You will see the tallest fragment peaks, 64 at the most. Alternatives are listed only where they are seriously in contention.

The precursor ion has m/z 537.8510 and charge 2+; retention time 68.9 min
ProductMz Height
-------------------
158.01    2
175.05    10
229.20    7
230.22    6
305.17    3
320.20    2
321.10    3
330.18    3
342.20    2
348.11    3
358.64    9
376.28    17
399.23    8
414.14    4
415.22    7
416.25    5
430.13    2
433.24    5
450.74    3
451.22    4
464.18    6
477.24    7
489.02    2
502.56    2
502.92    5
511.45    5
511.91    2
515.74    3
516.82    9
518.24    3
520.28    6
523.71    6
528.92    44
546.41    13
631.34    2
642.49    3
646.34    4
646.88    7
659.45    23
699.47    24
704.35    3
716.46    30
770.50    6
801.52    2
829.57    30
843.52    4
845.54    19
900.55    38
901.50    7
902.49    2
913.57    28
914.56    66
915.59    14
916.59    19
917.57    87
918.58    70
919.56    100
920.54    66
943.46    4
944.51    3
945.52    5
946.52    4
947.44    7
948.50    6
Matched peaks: y1 +R 175.05, y6 642.49, y7 +G 699.47, b1 +(+304.21)-A 376.28, b2 +G 433.24, b3 +L 546.41, b4 +I 659.45, b5 +G 716.46, b6 +L 829.57, b7 +A 900.55, y2-17 229.20, y3-17 342.20, y4-17 399.23, b2-18 415.22, a6 801.52, prec-18(2+) 528.92, b7 isotope 901.50
Ranking: {"(+304.21)-AGLIGLAR": "confident, 99%"}
PTMs: a TMTpro tag on the N-terminus
Molecular formula: C42[13C]7H88N12[15N]2O12
Theoretical neutral mass: 1073.6882 Da
Explained intensity: 30%
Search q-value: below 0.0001
Protein match: 3-oxoacyl-[acyl-carrier protein] reductase (KY5_4568, A0A291QDJ7)
Location: 145-152
Order not fixed by the main ion series: none

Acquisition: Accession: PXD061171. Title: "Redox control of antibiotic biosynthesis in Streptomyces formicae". Derived from Streptomyces formicae. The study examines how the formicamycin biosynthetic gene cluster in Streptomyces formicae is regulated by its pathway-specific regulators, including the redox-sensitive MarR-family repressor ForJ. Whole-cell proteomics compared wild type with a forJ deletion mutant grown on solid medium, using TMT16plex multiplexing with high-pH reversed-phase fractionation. Conditions of this sample: material: whole-cell biomass; medium: SFM agar; time: 5 days growth. Digestion enzyme: trypsin. Note that the data were acquired on Orbitrap Eclipse with CID fragmentation. Fragment m/z values are accurate only to about 0.5.